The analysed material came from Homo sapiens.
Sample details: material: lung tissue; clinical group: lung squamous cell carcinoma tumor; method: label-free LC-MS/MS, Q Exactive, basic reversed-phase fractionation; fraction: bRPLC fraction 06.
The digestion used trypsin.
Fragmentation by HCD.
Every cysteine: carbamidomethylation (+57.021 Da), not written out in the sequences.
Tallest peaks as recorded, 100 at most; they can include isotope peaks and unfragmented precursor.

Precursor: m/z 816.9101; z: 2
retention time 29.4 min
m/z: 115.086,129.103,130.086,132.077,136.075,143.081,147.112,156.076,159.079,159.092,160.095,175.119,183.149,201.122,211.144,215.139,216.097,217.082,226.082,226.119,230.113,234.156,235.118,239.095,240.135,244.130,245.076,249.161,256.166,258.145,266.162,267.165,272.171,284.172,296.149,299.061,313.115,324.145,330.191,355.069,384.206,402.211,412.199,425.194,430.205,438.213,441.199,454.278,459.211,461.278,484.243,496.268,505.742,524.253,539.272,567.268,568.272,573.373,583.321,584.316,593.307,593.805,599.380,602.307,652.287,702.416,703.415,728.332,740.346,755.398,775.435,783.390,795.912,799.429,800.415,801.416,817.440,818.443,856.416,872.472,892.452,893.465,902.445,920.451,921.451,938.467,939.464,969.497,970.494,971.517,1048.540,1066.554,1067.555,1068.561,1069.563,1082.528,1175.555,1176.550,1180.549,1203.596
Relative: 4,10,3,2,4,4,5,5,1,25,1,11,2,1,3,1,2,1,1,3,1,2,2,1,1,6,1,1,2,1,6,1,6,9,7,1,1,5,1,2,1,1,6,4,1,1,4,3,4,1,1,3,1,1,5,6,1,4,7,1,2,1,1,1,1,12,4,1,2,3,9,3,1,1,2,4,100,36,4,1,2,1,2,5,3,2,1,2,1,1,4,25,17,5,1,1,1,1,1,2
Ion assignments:
* 147.112 = y1 +K
* 284.172 = y2 +H
* 454.278 = y4 +GL
* 583.321 = y5 +E
* 856.416 = y8 +SAD
* 969.497 = y9 +L
* 1066.554 = y10 +P
* 1203.596 = y11 +H
* 602.307 = y11++
* 143.081 = b1 +[Carbamyl]-V
* 244.130 = b2 +T
* 430.205 = b3 +W
* 567.268 = b4 +H
* 129.103 = y1-H2O
* 130.086 = y1-NH3
* 266.162 = y2-H2O
* 1048.540 = y10-H2O
* 593.307 = y11-H2O++
* 226.119 = b2-H2O
* 412.199 = b3-H2O
* 115.086 = a1
* 402.211 = a3
* 539.272 = a4
* 425.194 = internal-TWH
* 484.243 = internal-PLSAD
* 159.092 = imm. W
* 160.095 = imm. W M+1
* 267.165 = y2-H2O M+1
* 568.272 = b4 M+1
* 593.805 = y11-H2O++ M+1
* 970.494 = y9 M+1
* 1067.555 = y10 M+1
* 1068.561 = y10 M+2
* 1069.563 = y10 M+3
Candidates:
1. [Carbamyl]-VTWHPLSADEGLHK: 99%
Mods: carbamylation on the N-terminus
Molecular formula: C73H109N21O22
Explained intensity: 38%
Source protein: Collagen alpha-1(XIV) chain (COL14A1, Q05707)
Protein positions: 642-655
Taxon: Homo sapiens
Observed mass: 1631.806 Da
Order not fixed by the main ion series: S7-D9, G11-L12